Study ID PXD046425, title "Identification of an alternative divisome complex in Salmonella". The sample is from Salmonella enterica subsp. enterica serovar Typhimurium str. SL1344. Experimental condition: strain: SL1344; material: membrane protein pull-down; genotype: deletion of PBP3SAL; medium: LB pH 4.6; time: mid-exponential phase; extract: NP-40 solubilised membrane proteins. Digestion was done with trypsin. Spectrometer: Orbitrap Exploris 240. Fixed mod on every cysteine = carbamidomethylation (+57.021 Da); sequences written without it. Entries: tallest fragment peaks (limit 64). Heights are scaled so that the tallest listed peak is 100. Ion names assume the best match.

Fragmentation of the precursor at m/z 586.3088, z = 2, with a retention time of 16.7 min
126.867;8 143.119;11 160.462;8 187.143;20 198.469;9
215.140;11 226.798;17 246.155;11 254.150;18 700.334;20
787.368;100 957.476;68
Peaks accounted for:
y2 246.155
y6 700.334
y7 787.368
y9 957.476
b2 215.140
b3-H2O 254.150
a2 187.143
Proposed sequence: ITGISNPNEAR - high
Mods: none
Molecular formula: C48H82N16O18
Theoretical neutral mass: 1170.5993 Da
Explained intensity: 82%
Cleavages seen: 4 of 10
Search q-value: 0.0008
Precursor neutral mass: 1170.603 Da
Stretches of unproven order: I1-T2, G3-I4, N6-E9, A10-R11